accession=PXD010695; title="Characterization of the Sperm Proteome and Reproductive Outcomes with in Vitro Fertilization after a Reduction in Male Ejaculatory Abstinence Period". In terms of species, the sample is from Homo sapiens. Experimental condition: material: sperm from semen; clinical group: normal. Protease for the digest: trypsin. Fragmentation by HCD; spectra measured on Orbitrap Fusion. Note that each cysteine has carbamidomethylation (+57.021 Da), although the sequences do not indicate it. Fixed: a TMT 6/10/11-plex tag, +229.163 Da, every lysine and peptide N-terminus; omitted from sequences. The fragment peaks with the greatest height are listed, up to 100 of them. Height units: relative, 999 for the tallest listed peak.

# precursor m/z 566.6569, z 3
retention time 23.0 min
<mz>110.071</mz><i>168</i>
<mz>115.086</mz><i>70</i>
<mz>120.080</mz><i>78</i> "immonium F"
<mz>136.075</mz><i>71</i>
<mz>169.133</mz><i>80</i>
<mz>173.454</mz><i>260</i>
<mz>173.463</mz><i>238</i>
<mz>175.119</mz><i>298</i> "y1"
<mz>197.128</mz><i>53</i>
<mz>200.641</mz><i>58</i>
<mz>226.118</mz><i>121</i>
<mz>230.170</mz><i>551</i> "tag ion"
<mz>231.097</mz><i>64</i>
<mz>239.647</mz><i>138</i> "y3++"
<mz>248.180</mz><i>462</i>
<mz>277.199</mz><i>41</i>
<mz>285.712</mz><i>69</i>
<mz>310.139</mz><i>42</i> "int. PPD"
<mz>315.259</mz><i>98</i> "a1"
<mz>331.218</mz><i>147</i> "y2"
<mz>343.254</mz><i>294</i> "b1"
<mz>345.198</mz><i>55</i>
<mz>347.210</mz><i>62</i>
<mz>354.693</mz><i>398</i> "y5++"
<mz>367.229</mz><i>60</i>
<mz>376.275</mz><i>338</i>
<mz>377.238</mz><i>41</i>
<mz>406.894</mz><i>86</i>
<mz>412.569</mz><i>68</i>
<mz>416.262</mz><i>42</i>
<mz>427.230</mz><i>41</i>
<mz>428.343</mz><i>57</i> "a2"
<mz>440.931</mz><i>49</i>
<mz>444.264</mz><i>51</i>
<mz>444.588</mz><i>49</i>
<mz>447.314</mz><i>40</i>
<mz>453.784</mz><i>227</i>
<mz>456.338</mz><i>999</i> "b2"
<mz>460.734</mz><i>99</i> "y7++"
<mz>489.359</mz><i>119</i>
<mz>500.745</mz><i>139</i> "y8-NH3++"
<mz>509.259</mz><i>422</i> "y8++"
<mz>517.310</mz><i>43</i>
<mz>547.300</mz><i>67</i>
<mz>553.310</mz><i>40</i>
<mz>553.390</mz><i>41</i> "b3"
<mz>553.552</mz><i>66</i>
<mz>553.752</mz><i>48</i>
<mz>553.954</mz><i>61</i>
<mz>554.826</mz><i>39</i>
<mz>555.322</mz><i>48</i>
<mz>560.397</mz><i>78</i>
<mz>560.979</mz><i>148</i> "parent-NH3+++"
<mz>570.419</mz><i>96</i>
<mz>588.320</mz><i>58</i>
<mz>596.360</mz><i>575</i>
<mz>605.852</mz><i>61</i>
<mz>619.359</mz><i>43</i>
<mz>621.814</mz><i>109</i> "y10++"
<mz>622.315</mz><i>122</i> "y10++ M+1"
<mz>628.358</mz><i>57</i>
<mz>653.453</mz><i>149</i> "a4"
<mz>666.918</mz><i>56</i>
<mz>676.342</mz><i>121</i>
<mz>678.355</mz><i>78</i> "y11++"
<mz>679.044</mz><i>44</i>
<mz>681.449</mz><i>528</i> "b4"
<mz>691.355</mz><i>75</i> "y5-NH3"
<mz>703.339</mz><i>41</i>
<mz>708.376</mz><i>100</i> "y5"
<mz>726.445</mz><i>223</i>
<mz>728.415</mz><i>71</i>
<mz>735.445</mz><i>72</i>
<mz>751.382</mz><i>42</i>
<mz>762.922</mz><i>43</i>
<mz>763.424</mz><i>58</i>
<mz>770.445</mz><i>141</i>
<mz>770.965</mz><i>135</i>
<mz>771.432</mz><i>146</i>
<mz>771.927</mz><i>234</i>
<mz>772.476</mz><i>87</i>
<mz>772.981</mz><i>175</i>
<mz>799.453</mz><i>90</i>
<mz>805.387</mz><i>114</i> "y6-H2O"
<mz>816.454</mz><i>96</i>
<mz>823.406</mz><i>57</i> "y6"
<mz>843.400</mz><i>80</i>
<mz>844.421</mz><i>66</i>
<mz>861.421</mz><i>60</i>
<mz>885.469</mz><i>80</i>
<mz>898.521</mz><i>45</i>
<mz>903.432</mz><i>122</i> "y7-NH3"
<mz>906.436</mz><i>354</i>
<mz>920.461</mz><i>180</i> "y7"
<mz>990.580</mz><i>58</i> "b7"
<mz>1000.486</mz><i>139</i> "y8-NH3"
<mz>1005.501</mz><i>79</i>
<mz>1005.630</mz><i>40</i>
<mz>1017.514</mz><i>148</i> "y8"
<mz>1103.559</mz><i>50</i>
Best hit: LLPQPPDTEFRR
Estimated probability: 99%
Formula: C74[13C]4H125N20[15N]O21; Intensity explained: 45%; Bond coverage: 10 of 11; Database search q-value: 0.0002; Neutral mass: 1696.949 Da